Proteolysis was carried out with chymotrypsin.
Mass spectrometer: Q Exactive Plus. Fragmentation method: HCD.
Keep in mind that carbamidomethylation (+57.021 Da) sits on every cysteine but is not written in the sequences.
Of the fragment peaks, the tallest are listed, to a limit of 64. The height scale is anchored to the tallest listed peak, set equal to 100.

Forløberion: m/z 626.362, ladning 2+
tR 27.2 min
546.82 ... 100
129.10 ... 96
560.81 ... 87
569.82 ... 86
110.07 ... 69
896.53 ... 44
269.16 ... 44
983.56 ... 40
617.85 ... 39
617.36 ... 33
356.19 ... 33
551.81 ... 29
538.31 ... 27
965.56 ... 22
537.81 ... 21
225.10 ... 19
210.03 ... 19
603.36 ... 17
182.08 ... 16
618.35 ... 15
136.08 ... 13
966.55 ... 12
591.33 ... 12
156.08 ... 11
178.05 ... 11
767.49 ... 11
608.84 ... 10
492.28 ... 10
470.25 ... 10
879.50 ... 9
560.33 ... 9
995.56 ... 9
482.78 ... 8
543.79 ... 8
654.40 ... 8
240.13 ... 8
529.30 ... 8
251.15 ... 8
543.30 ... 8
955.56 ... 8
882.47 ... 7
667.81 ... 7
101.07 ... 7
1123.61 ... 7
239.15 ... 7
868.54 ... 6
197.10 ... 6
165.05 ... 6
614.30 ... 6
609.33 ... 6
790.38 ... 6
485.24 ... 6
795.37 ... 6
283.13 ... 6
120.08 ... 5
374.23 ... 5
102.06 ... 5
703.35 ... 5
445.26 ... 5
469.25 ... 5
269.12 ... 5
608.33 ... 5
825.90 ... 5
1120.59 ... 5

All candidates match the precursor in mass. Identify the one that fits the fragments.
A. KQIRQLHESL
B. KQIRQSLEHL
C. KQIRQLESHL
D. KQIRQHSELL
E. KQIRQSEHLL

C
Matched b and y ion counts: 7 for A, 8 for B, 12 for C, 6 for D and 5 for E.

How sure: confident, 99%
Ions assigned: 101.07 -> immonium Q, 102.06 -> immonium E, 110.07 -> immonium H, 197.10 -> internal SH-CO, 225.10 -> internal SH, 239.15 -> b2-H2O, 240.13 -> b2-NH3, 251.15 -> y2-H2O, 269.16 -> y2, 356.19 -> y3, 485.24 -> y4, 492.28 -> b8^2+, 551.81 -> b9-H2O^2+, 560.81 -> b9^2+, 617.36 -> precursor-H2O^2+, 617.85 -> precursor-NH3^2+, 654.40 -> b5, 767.49 -> b6, 868.54 -> a7, 879.50 -> b7-NH3, 882.47 -> y7, 896.53 -> b7, 965.56 -> b8-H2O, 966.55 -> b8-NH3, 983.56 -> b8, 995.56 -> y8, 1123.61 -> y9